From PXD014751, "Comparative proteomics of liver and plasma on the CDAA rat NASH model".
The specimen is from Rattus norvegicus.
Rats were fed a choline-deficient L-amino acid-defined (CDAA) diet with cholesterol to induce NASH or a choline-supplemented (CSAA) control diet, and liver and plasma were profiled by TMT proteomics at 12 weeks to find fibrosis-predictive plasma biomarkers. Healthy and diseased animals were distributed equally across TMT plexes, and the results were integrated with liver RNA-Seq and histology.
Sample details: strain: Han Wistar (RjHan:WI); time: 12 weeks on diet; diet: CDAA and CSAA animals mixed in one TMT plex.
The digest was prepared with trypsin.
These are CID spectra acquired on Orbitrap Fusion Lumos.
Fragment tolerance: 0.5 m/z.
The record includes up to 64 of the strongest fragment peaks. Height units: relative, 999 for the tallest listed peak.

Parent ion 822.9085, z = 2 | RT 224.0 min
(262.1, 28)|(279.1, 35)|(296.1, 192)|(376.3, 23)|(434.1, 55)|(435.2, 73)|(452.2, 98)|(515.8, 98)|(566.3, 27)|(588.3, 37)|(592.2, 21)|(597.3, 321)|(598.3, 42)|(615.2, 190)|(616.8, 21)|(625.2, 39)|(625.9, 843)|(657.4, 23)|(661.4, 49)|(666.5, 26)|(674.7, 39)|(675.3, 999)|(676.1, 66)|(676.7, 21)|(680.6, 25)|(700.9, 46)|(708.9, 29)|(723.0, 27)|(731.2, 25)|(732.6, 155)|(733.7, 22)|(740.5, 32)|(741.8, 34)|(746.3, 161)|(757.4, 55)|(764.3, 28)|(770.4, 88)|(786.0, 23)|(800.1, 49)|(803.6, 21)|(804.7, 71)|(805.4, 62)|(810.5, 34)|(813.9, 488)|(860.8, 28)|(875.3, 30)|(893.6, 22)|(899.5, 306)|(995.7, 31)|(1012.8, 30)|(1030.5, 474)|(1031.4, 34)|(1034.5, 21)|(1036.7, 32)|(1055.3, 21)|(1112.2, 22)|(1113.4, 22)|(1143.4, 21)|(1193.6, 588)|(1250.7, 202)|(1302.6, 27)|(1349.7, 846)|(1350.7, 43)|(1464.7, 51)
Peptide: (tmt)-IAQDLEMYGVNY
Match confidence: almost certain
Modified residues: a TMT 6/10/11-plex tag on the N-terminus | Chemical formula: C71[13C]4H114N15[15N]O23S | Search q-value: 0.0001 | Specificity: one end was not made by the enzyme | Order not fixed by the main ion series: A2-D4, N11-Y12
Identified fragments: 279.1 y(2)-NH3, 296.1 y(2), 434.1 y(4)-H2O, 435.2 y(4)-NH3, 452.2 y(4), 597.3 y(5)-H2O, 615.2 y(5), 657.4 b(4), 746.3 y(6), 770.4 b(5), 813.9 prec-H2O^2+, 875.3 y(7), 899.5 b(6), 1030.5 b(7), 1031.4 b(7) 13C, 1193.6 b(8), 1250.7 b(9), 1302.6 y(11), 1349.7 b(10), 1350.7 b(10) 13C